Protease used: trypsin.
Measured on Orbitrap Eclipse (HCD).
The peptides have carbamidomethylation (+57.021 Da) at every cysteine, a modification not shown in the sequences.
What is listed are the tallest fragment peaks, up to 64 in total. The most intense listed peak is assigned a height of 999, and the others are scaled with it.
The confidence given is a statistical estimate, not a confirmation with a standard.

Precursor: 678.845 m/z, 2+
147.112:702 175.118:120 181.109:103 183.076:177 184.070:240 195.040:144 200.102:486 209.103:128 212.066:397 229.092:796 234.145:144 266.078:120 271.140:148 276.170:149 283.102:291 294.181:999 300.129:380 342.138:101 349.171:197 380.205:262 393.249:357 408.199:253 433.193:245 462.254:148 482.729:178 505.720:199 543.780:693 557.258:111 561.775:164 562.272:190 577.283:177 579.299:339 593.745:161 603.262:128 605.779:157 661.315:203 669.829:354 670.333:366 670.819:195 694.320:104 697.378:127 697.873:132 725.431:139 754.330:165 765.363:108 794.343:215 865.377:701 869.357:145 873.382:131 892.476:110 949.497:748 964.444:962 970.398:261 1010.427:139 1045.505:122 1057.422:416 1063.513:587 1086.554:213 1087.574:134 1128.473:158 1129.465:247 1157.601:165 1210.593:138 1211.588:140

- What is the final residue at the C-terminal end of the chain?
  Residue: lysine (K).

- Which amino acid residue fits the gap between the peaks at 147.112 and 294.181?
  Spacing 147.069 -> phenylalanine (F), residue mass 147.068.

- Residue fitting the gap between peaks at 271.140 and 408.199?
  Peak-to-peak difference 137.059; matches histidine (H), residue mass 137.059.

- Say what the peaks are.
  147.112 = y1, 294.181 = y2, 393.249 = y3, 892.476 = y8, 949.497 = y9, 1086.554 = y10, 543.780 = y10(2+), 1157.601 = y11, 579.299 = y11(2+), 200.102 = b2, 271.140 = b3, 408.199 = b4, 794.343 = b8, 865.377 = b9, 433.193 = b9(2+), 964.444 = b10, 482.729 = b10(2+), 1063.513 = b11, 1210.593 = b12, 276.170 = y2-H2O, 183.076 = b2-NH3, 1045.505 = b11-H2O, 380.205 = a4, 670.333 = parent-NH3(2+), 181.109 = AH-CO internal, 209.103 = AH internal, 1211.588 = b12 13C

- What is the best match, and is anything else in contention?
  AQAHGAEEAVVFK
Estimated confidence: 99%

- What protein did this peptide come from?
  Cytoskeleton-associated protein 4 isoform X2 (Ckap4, A0A9J7F639), residues 362 to 374 (other genes whose proteins hold it: 1).

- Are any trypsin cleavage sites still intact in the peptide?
  Count: 0.

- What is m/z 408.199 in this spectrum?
  The annotation at m/z 408.199 is b4, which stands for the first 4 residues (AQAH), charge 1+.

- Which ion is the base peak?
  m/z 294.181: y2, the last 2 residues (FK), charge 1+.